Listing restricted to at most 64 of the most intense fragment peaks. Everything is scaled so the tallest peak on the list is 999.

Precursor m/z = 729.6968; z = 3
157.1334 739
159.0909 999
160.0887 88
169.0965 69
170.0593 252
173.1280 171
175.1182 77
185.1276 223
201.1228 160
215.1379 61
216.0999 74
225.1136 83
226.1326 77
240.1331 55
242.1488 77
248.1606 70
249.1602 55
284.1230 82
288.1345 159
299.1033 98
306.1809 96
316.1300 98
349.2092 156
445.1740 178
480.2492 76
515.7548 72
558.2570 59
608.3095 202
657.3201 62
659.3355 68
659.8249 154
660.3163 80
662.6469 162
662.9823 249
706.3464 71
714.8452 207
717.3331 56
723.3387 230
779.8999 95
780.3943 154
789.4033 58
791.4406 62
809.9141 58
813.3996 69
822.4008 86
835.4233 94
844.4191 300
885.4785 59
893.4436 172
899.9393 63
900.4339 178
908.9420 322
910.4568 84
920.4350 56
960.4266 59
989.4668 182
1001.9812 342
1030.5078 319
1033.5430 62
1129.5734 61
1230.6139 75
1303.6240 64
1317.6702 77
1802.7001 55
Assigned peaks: 248.1606 is y2 +TK; 349.2092 is y3 +T; 480.2492 is y4 +M; 608.3095 is y5 +Q; 723.3387 is y6 +D; 822.4008 is y7 +V; 893.4436 is y8 +A; 1030.5078 is y9 +H; 515.7548 is y9²⁺; 1129.5734 is y10 +V; 1230.6139 is y11 +T; 1317.6702 is y12 +S; 659.3355 is y12²⁺; 779.8999 is y14²⁺ +LQ; 844.4191 is y15²⁺ +E; 908.9420 is y16²⁺ +E; 1001.9812 is y17²⁺ +W; 185.1276 is b2 +AI; 714.8452 is y13-NH3²⁺; 835.4233 is y15-H2O²⁺; 899.9393 is y16-H2O²⁺; 900.4339 is y16-NH3²⁺; 157.1334 is a2; 173.1280 is int. TV-CO; 201.1228 is int. TV; 216.0999 is int. QS; 242.1488 is int. LQ; 288.1345 is int. WE-CO; 316.1300 is int. WE; 445.1740 is int. WEE; 558.2570 is int. IWEE; 159.0909 is imm. W
Best candidate: AIWEELQSTVHAVDQMTTK (prob. 0.99)
Modified residues: none
Calculated mass: 2186.0678 Da
Intensity explained: 68%
Bonds covered: 15 of 18

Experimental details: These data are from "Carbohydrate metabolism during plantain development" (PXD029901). Origin (species): Musa AAB Group. The sample: material: fruit pulp; extract: phenol extraction, ammonium acetate precipitation, tryptic digest. Proteolytic enzyme: trypsin. The data come from Q Exactive.